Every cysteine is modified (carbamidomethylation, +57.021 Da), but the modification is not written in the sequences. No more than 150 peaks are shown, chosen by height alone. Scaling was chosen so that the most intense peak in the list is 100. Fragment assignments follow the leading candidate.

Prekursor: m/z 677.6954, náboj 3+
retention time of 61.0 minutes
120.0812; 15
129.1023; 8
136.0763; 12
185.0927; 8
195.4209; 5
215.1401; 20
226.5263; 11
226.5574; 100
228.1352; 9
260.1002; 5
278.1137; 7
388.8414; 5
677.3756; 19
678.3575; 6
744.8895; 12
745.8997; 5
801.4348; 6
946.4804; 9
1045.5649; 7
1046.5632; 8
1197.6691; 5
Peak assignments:
- 1045.5649: y_9
- 744.8895: y_13^2+
- 801.4348: y_14^2+
- 228.1352: b_2
- 1046.5632: y_9 isotope
Rank 1: LNTTLSNLEVDQKELTGR 0.90
Precursor mass error: -0.0 ppm
Intensity explained: 15%
Neutral mass: 2030.064 Da

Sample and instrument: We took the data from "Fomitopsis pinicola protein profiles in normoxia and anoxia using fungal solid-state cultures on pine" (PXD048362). Sample: Fomitopsis pinicola. The digesting enzyme was trypsin. Acquisition instrument: Orbitrap Exploris 480.